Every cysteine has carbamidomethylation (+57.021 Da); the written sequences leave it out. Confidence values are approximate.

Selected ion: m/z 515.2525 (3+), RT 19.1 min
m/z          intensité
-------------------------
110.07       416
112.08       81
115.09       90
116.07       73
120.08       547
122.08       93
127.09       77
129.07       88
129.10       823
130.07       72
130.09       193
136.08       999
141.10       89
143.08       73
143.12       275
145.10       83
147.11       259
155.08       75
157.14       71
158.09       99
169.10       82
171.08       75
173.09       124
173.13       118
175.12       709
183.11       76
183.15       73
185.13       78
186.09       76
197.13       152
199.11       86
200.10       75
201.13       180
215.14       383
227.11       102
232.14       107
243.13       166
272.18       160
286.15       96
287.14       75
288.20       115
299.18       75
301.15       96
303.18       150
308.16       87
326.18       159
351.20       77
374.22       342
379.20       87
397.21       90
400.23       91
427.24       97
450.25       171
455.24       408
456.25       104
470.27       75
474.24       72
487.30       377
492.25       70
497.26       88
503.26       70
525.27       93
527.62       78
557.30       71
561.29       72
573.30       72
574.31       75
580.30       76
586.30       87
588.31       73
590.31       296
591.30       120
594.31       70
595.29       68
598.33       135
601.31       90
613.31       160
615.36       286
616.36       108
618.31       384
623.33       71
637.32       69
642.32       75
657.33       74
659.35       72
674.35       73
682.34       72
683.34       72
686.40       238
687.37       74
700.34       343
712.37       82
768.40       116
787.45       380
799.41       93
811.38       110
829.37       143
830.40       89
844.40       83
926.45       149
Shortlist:
#1 RPSNYPESYFQR 99%
Modifications: none | Calculated monoisotopic mass: 1542.7215 Da | Mass error: +9.1 ppm | Backbone bonds with an ion: 8 of 11 | From protein: WASH complex subunit 5 (WASHC5, Q12768) | Residues: 203-214 | Protein's organism: Homo sapiens
Assignments:
120.08: imm. F
136.08: imm. Y
158.09: y(1)-NH3
175.12: y(1)
286.15: y(2)-NH3
303.18: y(2)
450.25: y(3)
455.24: b(4)
590.31: a(5)
613.31: y(4)
618.31: b(5)
682.34: y(5)-H2O
700.34: y(5)
811.38: y(6)-H2O
829.37: y(6)
844.40: b(7)
926.45: y(7)

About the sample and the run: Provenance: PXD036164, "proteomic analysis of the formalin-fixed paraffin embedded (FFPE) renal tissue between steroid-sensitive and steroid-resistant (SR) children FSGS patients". Taxon: Homo sapiens. The sample: material: kidney biopsy, formalin-fixed paraffin-embedded; clinical group: focal segmental glomerulosclerosis (children). The protease here was trypsin. Instrument: Q Exactive HF; fragmentation: HCD.